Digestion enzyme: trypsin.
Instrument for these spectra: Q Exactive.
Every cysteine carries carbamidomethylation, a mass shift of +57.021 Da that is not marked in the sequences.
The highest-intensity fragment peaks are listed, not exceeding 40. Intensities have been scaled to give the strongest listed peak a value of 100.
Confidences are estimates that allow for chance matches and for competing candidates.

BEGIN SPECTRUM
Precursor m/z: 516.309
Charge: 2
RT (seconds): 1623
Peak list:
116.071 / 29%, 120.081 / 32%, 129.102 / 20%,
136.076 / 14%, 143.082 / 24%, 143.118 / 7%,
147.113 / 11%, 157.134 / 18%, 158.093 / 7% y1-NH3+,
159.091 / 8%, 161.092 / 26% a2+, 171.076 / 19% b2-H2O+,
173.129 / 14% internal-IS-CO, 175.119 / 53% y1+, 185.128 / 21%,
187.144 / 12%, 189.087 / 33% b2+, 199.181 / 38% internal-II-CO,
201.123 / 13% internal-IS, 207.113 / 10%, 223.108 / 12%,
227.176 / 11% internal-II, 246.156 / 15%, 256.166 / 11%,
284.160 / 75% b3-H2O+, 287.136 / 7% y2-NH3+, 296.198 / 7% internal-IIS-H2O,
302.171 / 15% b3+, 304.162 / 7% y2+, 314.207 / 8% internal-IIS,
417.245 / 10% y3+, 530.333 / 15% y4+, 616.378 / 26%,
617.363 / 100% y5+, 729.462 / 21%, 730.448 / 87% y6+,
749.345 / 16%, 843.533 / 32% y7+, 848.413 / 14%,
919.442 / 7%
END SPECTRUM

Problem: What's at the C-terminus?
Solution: The residue is arginine (R).

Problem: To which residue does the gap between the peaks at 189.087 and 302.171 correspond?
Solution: They sit 113.084 apart, and that matches leucine or isoleucine (L/I) (residue mass 113.084).

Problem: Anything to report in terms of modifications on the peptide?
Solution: None.

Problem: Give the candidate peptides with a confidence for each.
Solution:
- STIISLIER 99%